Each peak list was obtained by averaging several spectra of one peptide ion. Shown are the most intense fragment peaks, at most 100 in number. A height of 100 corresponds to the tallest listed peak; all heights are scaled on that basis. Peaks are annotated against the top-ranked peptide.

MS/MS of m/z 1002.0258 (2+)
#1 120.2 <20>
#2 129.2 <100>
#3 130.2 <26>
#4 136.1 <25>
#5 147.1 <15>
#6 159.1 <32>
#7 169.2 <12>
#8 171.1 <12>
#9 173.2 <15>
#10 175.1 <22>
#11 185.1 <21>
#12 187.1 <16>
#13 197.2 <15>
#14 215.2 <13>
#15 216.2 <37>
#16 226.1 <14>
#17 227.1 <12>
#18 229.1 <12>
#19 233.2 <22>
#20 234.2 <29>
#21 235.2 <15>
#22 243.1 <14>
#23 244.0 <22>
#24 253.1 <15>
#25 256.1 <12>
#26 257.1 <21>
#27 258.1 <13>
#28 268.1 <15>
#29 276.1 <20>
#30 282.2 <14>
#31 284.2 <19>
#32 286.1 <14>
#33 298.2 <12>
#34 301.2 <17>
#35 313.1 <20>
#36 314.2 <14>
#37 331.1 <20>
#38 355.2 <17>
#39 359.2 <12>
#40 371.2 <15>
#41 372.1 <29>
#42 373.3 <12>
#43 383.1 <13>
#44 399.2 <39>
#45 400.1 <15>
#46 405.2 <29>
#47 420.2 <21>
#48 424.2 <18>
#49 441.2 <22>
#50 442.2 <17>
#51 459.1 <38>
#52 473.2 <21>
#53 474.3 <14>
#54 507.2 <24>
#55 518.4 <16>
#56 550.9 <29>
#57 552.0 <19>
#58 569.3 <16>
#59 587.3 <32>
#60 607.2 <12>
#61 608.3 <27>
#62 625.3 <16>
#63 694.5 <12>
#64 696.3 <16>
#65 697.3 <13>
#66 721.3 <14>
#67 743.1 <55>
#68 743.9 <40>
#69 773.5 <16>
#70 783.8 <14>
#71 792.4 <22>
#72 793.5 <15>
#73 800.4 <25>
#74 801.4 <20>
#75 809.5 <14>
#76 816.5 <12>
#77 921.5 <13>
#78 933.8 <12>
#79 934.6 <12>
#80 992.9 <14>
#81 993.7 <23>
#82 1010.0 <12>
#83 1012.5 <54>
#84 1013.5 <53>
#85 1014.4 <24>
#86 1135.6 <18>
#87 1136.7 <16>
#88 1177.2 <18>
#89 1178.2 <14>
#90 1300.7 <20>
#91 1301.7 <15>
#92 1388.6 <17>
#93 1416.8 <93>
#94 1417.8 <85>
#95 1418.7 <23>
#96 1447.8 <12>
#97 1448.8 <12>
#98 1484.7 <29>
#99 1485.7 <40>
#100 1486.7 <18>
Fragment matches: 129.2 b2 or y1-18, 147.1 y1, 159.1 imm(W), 229.1 a3, 234.2 y2, 257.1 b3, 355.2 b4-17, 372.1 b4, 420.2 y3, 441.2 b5-18, 459.1 b5, 507.2 y4, 569.3 b6-18, 587.3 b6, 608.3 y5, 721.3 y6, 792.4 y7, 816.5 y15^2, 921.5 y8, 992.9 precursor-18^2, 1135.6 y10, 1136.7 y10+i, 1416.8 y13, 1417.8 y13+i
Proposed peptide: AGQDSKPALTLEALTSWSK
Probability: 0.99
Modified residues: none
Elemental formula: C88H143N23O30
Theoretical neutral mass: 2002.0371 Da
Share of listed intensity explained: 33%
Order taken from the database: A1-Q3, P7-L9, T10-L11

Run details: The biological source of the sample is Zea mays. The spectra were recorded with HCD fragmentation. The fragment scans are low resolution (about ±0.5 m/z).